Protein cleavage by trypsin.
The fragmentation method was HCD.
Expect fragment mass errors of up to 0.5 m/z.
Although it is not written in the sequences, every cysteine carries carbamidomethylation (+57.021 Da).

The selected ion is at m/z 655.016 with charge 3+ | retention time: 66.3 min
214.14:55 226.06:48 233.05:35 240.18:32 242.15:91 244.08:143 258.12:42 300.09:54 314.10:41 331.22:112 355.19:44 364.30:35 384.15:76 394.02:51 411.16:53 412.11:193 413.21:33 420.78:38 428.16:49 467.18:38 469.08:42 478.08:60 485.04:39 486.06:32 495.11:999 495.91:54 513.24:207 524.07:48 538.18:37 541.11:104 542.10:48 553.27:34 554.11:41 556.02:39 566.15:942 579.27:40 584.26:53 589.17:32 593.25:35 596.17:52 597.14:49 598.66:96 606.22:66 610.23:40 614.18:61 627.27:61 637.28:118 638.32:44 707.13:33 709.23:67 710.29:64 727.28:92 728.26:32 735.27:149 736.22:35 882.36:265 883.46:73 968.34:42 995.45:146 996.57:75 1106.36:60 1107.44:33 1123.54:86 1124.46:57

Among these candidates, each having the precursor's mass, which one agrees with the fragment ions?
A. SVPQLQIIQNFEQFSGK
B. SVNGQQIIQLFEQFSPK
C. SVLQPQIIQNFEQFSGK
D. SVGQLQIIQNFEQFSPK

Choice B (SVNGQQIIQLFEQFSPK).

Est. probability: 99%
Labelled peaks: [(882.36, "y(7)"), (412.11, "b(8)-18^2+ or b(8)-17^2+"), (735.27, "y(6)"), (995.45, "y(8)"), (244.08, "y(2)"), (331.22, "y(3)"), (541.11, "b(10)^2+"), (727.28, "b(7)"), (1123.54, "y(9)"), (996.57, "y(8) iso1"), (883.46, "y(7) iso1"), (606.22, "y(5)"), (614.18, "b(6)"), (1124.46, "y(9) iso1"), (596.17, "b(6)-18"), (226.06, "y(2)-18"), (968.34, "b(9)"), (469.08, "b(5)-17"), (314.10, "y(3)-17"), (420.78, "b(8)^2+"), (736.22, "y(6) iso1"), (728.26, "b(7) iso1")]